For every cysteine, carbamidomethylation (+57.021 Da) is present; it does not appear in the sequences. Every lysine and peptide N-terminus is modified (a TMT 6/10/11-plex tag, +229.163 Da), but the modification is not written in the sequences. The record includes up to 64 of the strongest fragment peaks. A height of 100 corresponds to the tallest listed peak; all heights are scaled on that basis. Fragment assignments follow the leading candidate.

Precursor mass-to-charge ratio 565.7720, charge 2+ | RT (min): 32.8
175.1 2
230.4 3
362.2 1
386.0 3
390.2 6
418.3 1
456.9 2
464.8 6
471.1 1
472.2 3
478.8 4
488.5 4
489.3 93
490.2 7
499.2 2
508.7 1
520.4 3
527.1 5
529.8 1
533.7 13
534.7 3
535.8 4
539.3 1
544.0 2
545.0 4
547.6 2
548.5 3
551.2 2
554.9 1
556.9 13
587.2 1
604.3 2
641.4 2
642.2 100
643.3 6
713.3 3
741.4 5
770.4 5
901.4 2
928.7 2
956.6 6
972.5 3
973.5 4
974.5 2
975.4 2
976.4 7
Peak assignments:
- 175.1: y1 +R
- 418.3: y3 +GW
- 489.3: y4 +A
- 604.3: y5 +D
- 741.4: y6 +H
- 390.2: b1 +C
- 642.2: b3 +HD
- 713.3: b4 +A
- 770.4: b5 +G
- 472.2: y4-17
- 362.2: a1
- 499.2: a2
- 556.9: precursor-18(2+)
- 490.2: y4 M+1
- 643.3: b3 M+1
Peptide matches:
- CHDAGWR | firm
Modified residues: only the fixed ones
Chemical formula: C45[13C]4H72N15[15N]O13S
Calculated mass: 1129.5290 Da
Precursor error: +0.4 ppm
Protein match: PH domain-containing protein (PAPYR_4931, A0ABQ8UIS6)
Neutral mass: 1129.529 Da

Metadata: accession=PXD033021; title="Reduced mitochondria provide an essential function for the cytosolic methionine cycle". Taxon: Paratrimastix pyriformis. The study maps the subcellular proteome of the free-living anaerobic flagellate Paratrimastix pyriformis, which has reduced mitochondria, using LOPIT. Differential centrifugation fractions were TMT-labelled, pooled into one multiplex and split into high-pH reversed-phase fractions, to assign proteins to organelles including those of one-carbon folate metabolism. The enzyme used for digestion was trypsin. The fragmentation method was CID, and the measurements were made on Orbitrap Fusion. Fragment masses are of low resolution, good to about 0.5 m/z.